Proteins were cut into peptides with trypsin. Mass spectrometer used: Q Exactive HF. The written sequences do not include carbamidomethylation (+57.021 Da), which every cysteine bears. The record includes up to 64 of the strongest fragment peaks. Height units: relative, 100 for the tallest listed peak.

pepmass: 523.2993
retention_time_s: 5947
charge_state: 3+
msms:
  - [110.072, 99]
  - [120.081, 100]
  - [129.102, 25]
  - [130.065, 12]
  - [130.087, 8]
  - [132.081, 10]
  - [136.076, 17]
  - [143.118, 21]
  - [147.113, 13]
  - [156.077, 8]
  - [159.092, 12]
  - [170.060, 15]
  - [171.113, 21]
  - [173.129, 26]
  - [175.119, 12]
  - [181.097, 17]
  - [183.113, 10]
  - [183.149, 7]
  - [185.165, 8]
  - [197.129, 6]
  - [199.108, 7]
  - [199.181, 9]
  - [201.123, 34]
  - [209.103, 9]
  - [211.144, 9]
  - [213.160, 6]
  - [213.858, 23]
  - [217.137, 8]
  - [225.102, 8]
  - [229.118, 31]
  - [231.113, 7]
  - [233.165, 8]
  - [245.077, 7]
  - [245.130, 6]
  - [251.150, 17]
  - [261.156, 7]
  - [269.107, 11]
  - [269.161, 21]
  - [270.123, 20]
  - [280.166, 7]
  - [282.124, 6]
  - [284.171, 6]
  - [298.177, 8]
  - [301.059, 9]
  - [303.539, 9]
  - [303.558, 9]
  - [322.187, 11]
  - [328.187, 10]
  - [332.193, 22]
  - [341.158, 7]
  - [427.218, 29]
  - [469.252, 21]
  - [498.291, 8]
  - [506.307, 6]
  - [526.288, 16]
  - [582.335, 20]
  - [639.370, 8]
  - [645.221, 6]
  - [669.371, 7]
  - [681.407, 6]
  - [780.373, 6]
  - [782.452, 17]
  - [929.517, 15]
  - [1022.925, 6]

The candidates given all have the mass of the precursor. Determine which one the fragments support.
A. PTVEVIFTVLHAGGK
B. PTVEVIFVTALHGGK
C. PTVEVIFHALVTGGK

A
Count the b and y ions that match: 13 for A, 10 for B and 9 for C.

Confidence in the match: 0.99
Ions assigned:
110.072 → H immonium
120.081 → F immonium
129.102 → y1-H2O
130.087 → y1-NH3
147.113 → y1
171.113 → a2
173.129 → internal TV-CO
181.097 → b2-H2O
183.113 → internal TV-H2O
185.165 → internal VI-CO
199.108 → b2
201.123 → internal TV
209.103 → internal HA
213.160 → internal VI
229.118 → internal VE
251.150 → internal LH
261.156 → y3
280.166 → b3-H2O
298.177 → b3
322.187 → internal LHA
328.187 → internal VEV
332.193 → y4
427.218 → b4
469.252 → y5
498.291 → a5
526.288 → b5
582.335 → y6
639.370 → b6
681.407 → y7
782.452 → y8
929.517 → y9